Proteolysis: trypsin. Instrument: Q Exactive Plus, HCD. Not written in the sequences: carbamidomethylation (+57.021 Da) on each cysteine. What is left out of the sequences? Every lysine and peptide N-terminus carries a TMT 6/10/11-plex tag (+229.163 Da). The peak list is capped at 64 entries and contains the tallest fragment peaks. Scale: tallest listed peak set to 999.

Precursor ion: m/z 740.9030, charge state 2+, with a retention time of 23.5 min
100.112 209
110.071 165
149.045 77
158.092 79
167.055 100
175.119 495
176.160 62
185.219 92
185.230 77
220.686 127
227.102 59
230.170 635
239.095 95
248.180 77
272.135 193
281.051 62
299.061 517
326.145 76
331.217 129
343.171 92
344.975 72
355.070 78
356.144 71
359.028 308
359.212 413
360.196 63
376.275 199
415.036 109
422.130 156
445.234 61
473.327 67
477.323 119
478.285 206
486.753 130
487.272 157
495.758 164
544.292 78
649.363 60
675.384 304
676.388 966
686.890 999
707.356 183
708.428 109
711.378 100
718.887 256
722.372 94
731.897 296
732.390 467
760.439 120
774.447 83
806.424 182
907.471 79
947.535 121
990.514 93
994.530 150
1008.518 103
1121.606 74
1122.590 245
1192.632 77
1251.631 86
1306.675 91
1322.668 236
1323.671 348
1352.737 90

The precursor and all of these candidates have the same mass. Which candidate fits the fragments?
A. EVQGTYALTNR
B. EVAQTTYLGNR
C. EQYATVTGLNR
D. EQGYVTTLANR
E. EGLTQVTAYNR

D, which is EQGYVTTLANR. Matching the b and y ions to the spectrum gives 6 for A, 5 for B, 8 for C, 16 for D and 5 for E.

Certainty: 99%
Peak labels:
- 175.119: y1
- 360.196: y3
- 675.384: y6
- 774.447: y7
- 994.530: y9
- 1122.590: y10
- 359.212: b1
- 487.272: b2
- 544.292: b3
- 707.356: b4
- 806.424: b5
- 907.471: b6
- 1008.518: b7
- 1121.606: b8
- 1192.632: b9
- 1306.675: b10
- 158.092: y1-NH3
- 272.135: y2-NH3
- 343.171: y3-NH3
- 990.514: b7-H2O
- 331.217: a1
- 731.897: parent-H2O²⁺
- 732.390: parent-NH3²⁺
- 230.170: intact tag